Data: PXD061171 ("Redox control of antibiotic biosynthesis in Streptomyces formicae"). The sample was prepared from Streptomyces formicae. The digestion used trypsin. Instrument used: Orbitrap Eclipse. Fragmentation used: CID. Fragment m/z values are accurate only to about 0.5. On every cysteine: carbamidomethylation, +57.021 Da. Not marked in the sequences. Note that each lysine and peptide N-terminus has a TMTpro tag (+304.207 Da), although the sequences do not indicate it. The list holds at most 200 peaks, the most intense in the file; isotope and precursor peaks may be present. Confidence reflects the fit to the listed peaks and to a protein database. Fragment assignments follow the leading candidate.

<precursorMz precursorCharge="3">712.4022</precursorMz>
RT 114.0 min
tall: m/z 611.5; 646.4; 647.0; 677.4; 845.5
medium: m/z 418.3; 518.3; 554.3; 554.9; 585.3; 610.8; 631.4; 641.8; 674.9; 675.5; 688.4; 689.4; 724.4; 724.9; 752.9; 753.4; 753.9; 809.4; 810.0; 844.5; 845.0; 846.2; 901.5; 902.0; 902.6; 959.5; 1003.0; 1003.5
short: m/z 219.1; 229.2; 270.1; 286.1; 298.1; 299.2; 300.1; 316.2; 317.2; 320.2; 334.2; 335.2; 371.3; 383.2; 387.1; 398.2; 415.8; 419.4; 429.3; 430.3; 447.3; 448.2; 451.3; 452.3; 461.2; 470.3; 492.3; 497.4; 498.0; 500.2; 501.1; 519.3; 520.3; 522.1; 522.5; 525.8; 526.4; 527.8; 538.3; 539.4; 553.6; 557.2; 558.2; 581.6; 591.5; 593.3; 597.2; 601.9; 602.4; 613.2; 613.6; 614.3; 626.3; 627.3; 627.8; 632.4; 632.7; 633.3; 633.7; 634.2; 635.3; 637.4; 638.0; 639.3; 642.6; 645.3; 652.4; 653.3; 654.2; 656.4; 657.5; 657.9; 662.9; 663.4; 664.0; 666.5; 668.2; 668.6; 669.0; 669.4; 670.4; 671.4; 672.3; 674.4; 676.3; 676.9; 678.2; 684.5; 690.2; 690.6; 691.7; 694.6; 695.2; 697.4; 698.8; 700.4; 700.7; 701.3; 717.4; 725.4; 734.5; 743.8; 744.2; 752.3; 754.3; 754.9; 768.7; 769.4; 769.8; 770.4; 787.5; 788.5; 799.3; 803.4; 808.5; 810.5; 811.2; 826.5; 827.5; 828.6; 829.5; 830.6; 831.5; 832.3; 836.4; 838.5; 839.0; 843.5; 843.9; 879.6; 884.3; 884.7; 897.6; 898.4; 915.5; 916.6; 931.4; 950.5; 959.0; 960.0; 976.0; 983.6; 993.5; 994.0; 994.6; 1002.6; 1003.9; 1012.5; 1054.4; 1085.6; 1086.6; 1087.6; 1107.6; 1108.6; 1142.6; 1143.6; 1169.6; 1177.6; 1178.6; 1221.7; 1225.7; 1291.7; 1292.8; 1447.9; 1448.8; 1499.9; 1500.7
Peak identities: y2 +SL at 219.1 | y3 +D at 334.2 | y4 +L at 447.3 | y5 +A at 518.3 | y6 +L at 631.4 | y7 +G at 688.4 | y8 +V at 787.5 | y9 +G at 844.5 | y10 +A at 915.5 | y13 +GGL at 1142.6 | b1 +L at 418.3 | b5 at 830.6 | b6 +Y at 993.5 | b8 +GG at 1107.6 | b8++ at 554.3 | b9++ +L at 610.8 | b10++ +A at 646.4 | b11++ +G at 674.9 | b12 +V at 1447.9 | b12++ at 724.4 | b13++ +G at 752.9 | b14++ +L at 809.4 | b15++ +A at 845.0 | b16++ +L at 901.5 | b17++ +D at 959.5 | b18++ +S at 1003.0 | y3-H2O at 316.2 | y4-H2O at 429.3 | y5-H2O at 500.2 | y7-H2O at 670.4 | b1 isotope at 419.4 | y4 isotope at 448.2 | y5 isotope at 519.3 | y6 isotope at 632.4 | y7-H2O isotope at 671.4 | y7 isotope at 689.4 | y8 isotope at 788.5 | b5 isotope at 831.5 | b8 isotope at 1108.6
Proposed peptides:
- LPSDLYGGLAGVGLALDSL: fairly confident
Elemental formula: C91[13C]7H160N20[15N]2O30; Monoisotopic mass: 2134.1846 Da; Share of listed intensity explained: 35%; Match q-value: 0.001; Precursor neutral mass: 2134.185 Da; Order taken from the database: P2-L5